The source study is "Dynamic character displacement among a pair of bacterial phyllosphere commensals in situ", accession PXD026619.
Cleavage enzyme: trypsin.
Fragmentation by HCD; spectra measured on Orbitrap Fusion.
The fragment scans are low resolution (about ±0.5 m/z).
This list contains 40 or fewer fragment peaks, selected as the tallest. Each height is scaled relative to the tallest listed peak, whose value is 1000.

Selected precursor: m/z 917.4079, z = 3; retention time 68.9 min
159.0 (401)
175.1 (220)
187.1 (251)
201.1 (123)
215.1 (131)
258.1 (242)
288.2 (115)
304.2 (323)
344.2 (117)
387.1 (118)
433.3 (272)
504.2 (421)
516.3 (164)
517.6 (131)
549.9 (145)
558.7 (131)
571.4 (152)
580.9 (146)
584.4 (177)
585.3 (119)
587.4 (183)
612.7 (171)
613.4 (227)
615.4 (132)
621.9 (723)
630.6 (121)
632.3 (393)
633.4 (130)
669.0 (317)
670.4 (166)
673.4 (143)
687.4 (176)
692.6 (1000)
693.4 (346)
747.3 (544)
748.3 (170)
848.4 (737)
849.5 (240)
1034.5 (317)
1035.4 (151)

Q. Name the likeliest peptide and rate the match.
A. DAAEEAKDNATSGIVDEWTDQAEER
Assignment confidence: confident, 99%

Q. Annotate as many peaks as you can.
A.
175.1  y1
187.1  b2
258.1  b3
304.2  y2
387.1  b4
433.3  y3
504.2  y4
516.3  b5
558.7  b11(2+)
587.4  b6
621.9  b13-18(2+)
632.3  y5
633.4  y5 M+1
687.4  b14(2+) or a7
747.3  y6
748.3  y6 M+1
848.4  y7
849.5  y7 M+1
1034.5  y8
1035.4  y8 M+1

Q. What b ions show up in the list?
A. b2, b3, b4, b5, b6 and b11.

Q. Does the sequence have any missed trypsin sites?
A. Number missed: 1, directly after K7.